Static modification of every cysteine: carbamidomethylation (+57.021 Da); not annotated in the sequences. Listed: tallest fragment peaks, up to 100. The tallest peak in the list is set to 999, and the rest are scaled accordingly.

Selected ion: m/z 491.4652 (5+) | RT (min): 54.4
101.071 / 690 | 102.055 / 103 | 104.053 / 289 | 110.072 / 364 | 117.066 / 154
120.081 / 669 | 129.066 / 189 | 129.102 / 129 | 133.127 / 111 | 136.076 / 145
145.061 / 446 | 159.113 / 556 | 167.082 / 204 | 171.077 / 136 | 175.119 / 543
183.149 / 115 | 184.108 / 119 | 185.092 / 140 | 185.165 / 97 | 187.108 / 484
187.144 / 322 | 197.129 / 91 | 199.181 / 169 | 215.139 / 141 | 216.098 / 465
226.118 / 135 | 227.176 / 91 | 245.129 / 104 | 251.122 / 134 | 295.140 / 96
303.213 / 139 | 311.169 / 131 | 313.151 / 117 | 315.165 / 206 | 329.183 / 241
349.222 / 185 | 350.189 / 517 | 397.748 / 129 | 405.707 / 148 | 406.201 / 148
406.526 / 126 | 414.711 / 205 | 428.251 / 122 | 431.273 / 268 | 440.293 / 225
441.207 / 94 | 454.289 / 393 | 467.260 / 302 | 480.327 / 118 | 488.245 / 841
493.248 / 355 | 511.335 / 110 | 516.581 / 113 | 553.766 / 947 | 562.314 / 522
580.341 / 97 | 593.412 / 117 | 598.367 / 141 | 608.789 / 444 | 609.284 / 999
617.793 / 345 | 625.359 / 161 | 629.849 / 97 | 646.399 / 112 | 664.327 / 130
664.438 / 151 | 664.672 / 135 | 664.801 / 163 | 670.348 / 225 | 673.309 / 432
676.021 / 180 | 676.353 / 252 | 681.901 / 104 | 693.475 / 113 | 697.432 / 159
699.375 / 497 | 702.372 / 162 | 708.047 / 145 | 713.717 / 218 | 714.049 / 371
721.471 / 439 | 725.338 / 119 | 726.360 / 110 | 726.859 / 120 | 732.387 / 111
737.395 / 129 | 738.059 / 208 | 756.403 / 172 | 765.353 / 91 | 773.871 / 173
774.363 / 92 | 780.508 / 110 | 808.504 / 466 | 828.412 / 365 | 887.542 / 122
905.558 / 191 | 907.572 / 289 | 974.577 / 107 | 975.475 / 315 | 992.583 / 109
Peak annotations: 175.12 (y1), 303.21 (y2), 431.27 (y3), 562.31 (y4), 699.38 (y5), 350.19 (y5++), 828.41 (y6), 414.71 (y6++), 975.48 (y7), 488.25 (y7++), 553.77 (y8++), 617.79 (y9++), 725.34 (y11++), 773.87 (y12++), 676.02 (y16+++), 713.72 (y17+++), 737.40 (y18+++), 756.40 (y19+++), 187.11 (b2), 315.17 (b4), 428.25 (b5), 697.43 (b7), 349.22 (b7++), 397.75 (b8++), 907.57 (b9), 454.29 (b9++), 405.71 (y6-H2O++), 406.20 (y6-NH3++), 608.79 (y9-H2O++), 609.28 (y9-NH3++), 673.31 (y10-NH3++), 765.35 (y12-NH3++), 226.12 (b3-H2O), 159.11 (a2), 117.07 (SG-CO internal), 129.07 (GA internal), 145.06 (SG internal), 167.08 (PS-H2O internal), 185.09 (PS internal), 199.18 (LI-CO internal), 216.10 (SQ internal), 227.18 (LI internal), 295.14 (PSQ-H2O internal), 313.15 (PSQ internal), 329.18 (SGAL internal), 441.21 (PSQQ internal), 480.33 (LIRP internal), 101.07 (Q immonium), 102.06 (E immonium), 104.05 (M immonium), 110.07 (H immonium), 120.08 (F immonium), 676.35 (y16+++ isotope), 714.05 (y17+++ isotope)
Rank 1: VSGALIRPLPSQQMFEHMQKR
Confidence: 99%
Molecular formula: C107H177N33O29S2; Theoretical neutral mass: 2452.2831 Da; Error: +2.6 ppm; Matched intensity: 70%; Bond coverage: 17 of 20; Source protein: Protein disulfide-isomerase TMX3 (TMX3, Q96JJ7); Residues whose order the peaks leave open: V1-S2, I6-R7, S11-Q12

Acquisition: Organism: Homo sapiens. Sample details: extract: whole proteome; method: triplex SILAC (light/medium/heavy), basic reversed-phase fractionation, Q Exactive; silac mix: light DMSO, medium lenalidomide 1 uM, heavy lenalidomide 10 uM; fraction: 01. Protease for the digest: trypsin. Fragmentation technique: HCD.